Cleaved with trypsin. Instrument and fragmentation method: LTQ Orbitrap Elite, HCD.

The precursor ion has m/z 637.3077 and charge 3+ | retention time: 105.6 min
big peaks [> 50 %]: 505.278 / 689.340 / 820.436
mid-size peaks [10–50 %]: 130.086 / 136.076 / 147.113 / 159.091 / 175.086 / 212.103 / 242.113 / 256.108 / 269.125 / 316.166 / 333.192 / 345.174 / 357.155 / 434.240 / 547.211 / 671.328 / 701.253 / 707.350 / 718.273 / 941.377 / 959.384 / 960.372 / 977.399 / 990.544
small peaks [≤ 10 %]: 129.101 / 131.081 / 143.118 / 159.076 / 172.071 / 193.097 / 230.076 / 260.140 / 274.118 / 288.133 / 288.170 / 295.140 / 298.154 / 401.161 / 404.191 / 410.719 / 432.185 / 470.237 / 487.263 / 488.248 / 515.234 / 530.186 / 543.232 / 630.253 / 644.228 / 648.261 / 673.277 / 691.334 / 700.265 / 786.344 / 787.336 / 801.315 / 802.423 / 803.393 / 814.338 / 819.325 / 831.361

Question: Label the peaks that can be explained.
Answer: 129.101: y1-H2O; 130.086: y1-NH3; 131.081: a2; 136.076: immonium Y; 147.113: y1; 159.076: b2; 159.091: immonium W; 172.071: int(NG); 212.103: int(PN); 230.076: int(DN); 242.113: b3-H2O; 260.140: int(TW-CO); 269.125: int(PNG); 274.118: int(W[Oxidation]A); 288.133: int(TW); 316.166: y2-NH3; 333.192: y2; 345.174: y5-H2O²⁺; 410.719: y6²⁺; 432.185: int(PNGY); 434.240: y3; 487.263: y4-H2O; 488.248: y4-NH3; 505.278: y4; 547.211: int(PNGYD); 689.340: y5-H2O; 707.350: y5; 802.423: y6-H2O; 820.436: y6; 959.384: b10-H2O; 960.372: b10-NH3; 977.399: b10; 990.544: y8

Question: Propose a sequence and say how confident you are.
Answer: {"ASTPNGYDNGIIW[Oxidation]ATWK": "90%"}

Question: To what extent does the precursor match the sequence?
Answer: Calc. m/z 637.3075, error +0.3 ppm.